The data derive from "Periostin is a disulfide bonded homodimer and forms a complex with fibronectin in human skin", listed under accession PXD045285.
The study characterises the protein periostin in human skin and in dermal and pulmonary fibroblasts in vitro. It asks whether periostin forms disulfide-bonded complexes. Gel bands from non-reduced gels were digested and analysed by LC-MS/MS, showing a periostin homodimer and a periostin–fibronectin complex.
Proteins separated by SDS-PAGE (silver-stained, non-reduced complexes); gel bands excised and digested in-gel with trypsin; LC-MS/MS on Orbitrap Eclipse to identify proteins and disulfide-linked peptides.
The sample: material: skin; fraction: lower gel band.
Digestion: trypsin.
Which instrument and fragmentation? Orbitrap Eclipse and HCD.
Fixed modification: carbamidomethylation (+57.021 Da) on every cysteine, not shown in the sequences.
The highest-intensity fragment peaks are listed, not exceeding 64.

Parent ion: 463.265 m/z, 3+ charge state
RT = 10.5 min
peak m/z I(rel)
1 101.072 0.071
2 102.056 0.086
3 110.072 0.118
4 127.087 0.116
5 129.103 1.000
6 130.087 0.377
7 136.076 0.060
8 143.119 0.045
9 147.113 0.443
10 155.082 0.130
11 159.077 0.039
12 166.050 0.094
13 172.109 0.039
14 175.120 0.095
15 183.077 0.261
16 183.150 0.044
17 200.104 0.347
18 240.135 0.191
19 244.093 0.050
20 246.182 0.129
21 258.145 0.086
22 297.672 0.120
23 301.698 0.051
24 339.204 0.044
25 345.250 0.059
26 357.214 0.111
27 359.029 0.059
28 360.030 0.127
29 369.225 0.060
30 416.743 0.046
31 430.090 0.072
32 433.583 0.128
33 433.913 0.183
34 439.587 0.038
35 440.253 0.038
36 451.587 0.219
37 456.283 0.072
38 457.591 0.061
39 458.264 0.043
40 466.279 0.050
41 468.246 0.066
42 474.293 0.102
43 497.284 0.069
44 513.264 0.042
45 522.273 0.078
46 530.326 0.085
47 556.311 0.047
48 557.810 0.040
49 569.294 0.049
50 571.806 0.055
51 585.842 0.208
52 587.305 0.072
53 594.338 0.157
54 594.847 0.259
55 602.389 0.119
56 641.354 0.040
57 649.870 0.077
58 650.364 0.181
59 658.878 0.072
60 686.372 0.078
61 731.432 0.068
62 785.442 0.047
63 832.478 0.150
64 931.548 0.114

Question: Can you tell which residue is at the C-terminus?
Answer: Lysine (K)

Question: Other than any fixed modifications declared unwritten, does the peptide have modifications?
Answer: No, none to report.

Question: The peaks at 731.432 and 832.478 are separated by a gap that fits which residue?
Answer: Subtraction gives 101.046, which matches the residue mass of threonine (T) (101.048).

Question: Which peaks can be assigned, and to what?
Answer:
y1: 147.113
y2: 246.182
y3: 345.250
y4: 474.293
y5: 602.389
y5++: 301.698
y6: 731.432
y7: 832.478
y7++: 416.743
y8: 931.548
y8++: 466.279
y9++: 530.326
y10++: 594.847
y11++: 658.878
y11+++: 439.587
b2: 200.104
b5: 556.311
b9++: 522.273
b10++: 571.806
y1-H2O: 129.103
y1-NH3: 130.087
y4-H2O: 456.283
y6-H2O++: 357.214
y10-H2O++: 585.842
y11-H2O++: 649.870
y11-NH3++: 650.364
b2-NH3: 183.077
b9-H2O++: 513.264
a2: 172.109
p-NH3+++: 457.591
EK-H2O internal: 240.135
EK internal: 258.145
EKVT internal: 458.264
Q immonium: 101.072
E immonium: 102.056

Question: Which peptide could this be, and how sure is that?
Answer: AQEKVTEKEVVK
Match confidence: 99%